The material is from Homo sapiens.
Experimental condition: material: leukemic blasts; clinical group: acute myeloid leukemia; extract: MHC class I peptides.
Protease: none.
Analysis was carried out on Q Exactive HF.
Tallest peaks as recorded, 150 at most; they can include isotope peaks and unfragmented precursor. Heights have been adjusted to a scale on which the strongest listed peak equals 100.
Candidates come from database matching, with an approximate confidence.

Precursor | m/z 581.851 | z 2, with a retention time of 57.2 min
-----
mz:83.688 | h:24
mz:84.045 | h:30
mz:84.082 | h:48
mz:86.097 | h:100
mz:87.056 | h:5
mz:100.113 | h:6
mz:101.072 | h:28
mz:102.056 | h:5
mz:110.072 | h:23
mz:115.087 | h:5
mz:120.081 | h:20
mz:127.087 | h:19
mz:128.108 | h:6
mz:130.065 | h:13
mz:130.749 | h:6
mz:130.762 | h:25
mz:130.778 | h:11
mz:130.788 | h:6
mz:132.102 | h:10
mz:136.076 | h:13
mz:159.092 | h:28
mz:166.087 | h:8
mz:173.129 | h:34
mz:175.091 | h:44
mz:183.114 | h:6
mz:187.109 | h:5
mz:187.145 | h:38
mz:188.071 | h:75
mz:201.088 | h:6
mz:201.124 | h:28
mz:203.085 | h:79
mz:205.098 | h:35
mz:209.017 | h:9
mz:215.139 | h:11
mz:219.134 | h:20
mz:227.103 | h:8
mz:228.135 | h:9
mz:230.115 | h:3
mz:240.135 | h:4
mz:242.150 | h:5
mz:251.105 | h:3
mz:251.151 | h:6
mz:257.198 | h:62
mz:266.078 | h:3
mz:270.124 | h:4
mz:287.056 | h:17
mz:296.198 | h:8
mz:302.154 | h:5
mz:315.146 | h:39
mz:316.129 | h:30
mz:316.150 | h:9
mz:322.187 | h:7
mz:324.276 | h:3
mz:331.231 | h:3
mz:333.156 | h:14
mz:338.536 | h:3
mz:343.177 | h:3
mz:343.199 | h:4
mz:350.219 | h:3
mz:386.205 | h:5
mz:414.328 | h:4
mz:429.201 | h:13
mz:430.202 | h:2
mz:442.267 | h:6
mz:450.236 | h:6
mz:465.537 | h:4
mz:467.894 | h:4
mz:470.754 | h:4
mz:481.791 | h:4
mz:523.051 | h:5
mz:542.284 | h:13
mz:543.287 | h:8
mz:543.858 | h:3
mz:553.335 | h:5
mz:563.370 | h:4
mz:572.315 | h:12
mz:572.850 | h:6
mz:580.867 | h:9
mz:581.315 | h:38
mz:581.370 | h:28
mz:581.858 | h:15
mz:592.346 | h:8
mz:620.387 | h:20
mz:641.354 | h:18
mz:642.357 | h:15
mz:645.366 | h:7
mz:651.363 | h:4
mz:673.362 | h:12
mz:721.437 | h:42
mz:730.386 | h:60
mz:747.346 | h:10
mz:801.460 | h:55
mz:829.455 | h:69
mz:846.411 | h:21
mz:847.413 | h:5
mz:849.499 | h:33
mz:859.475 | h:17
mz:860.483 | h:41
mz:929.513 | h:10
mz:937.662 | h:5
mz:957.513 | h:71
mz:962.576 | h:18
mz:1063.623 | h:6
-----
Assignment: VTLQTGIKRF (99%)
Modified residues: none | Calculated mass: 1161.6870 Da | Matched intensity: 25% | Backbone bonds with an ion: 8 of 9 | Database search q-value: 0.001 | Neutral mass: 1161.687 Da
Peaks accounted for: 86.10 L/I immonium, 84.08 K-NH3 immonium, 721.44 y6+, 173.13 a2+, 849.50 y7+, 84.05 Q-NH3 immonium, 101.07 Q immonium, 201.12 b2+, 620.39 y5+, 120.08 F immonium, 962.58 y8+, 296.20 b3-H2O+, 166.09 y1+, 322.19 y2+, 1063.62 y9+, 183.11 b2-H2O+, 442.27 b4+, 572.85 p-H2O++, 563.37 y4+, 481.79 y8++, 343.20 internal TLQ